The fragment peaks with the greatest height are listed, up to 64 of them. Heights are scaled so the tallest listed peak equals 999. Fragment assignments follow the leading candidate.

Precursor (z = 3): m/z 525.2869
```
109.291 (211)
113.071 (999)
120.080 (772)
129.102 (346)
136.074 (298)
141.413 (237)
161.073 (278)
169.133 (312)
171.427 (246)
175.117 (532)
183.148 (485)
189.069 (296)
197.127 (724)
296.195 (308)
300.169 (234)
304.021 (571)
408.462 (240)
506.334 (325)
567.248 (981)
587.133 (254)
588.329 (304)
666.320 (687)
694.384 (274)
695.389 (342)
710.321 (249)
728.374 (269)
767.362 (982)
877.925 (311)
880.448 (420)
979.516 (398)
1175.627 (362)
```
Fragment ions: 136.074 is immonium Y, 161.073 is a2, 169.133 is int(PV-28), 175.117 is y1, 189.069 is b2, 197.127 is int(PV), 296.195 is int(PVV), 506.334 is int(PIPVV), 567.248 is y4, 588.329 is y10^2+, 666.320 is y5, 694.384 is b7, 767.362 is y6, 880.448 is y7, 979.516 is y8, 1175.627 is y10
Suggested sequence: GMPIPVVITVYNDR 99%
Mods: none | Calculated monoisotopic mass: 1572.8334 Da | Bond coverage: 8 of 13 | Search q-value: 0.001 | Protein: Large ribosomal subunit protein uL11 (rplK, A0A2T3GWI2) | Neutral mass: 1572.839 Da

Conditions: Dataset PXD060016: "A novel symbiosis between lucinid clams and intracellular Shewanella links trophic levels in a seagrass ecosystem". Experimental condition: organism: Loripes orbiculatus with symbionts (Candidatus Thiodiazotropha taylori, Shewanella sp.); material: gill tissue; setting: intertidal seagrass sediment. Protease for the digest: trypsin. Setup: Q Exactive HF, HCD.